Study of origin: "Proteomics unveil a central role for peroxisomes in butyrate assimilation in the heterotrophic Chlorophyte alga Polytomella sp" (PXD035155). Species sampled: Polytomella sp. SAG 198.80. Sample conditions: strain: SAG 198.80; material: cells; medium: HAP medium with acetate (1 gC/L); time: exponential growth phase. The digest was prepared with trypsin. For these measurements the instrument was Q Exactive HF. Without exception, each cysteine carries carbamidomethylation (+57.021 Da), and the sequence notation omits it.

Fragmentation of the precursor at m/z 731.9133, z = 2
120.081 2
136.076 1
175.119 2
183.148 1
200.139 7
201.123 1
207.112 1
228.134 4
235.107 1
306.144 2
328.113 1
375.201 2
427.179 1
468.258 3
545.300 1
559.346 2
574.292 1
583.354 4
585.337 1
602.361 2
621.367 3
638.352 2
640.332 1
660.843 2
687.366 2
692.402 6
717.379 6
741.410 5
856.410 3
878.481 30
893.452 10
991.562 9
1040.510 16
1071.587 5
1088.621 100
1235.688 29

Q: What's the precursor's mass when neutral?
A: The m/z less the proton mass (1.00728), all multiplied by 2, is 1461.812 Da.

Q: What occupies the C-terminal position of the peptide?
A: Arginine, i.e. R.

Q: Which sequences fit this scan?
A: NIFPIWALGLYR
Match confidence: confident

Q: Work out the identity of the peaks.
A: 120.081 is immonium F, 136.076 is immonium Y, 175.119 is y1, 200.139 is a2, 228.134 is b2, 375.201 is b3, 468.258 is int. PIWA, 585.337 is b5, 621.367 is y5, 692.402 is y6, 878.481 is y7, 991.562 is y8, 1071.587 is y9-NH3, 1088.621 is y9, 1235.688 is y10

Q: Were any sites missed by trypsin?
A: There are none.